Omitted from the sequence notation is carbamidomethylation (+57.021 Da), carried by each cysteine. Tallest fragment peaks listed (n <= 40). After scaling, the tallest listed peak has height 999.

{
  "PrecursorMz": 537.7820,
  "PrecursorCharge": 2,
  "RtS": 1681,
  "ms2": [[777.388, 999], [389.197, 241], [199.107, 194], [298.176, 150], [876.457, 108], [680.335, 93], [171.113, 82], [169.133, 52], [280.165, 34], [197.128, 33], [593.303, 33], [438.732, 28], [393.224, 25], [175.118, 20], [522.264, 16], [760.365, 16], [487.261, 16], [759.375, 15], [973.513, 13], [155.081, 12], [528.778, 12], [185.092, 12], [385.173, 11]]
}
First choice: TPVPSAEAFR
Match confidence: 0.99
PTMs: none; Formula: C48H75N13O15; Calculated mass: 1073.5506 Da; Share of listed intensity explained: 99%; Cleavages seen: 8 of 9; Observed mass: 1073.549 Da
Fragment ions:
int(PV-CO): 169.133
a2+: 171.113
y1+: 175.118
int(PS): 185.092
int(PV): 197.128
b2+: 199.107
b3-H2O+: 280.165
b3+: 298.176
int(PSAE): 385.173
y7++: 389.197
y3+: 393.224
y8++: 438.732
y9++: 487.261
y4+: 522.264
prec-H2O++: 528.778
y5+: 593.303
y6+: 680.335
y7-H2O+: 759.375
y7-NH3+: 760.365
y7+: 777.388
y8+: 876.457
y9+: 973.513

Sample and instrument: Recorded for this sample: run type: standard; material: synthetic tryptic peptide pool. Spectra were recorded on Orbitrap Fusion ETD using HCD fragmentation. The sample consists of synthetic peptides.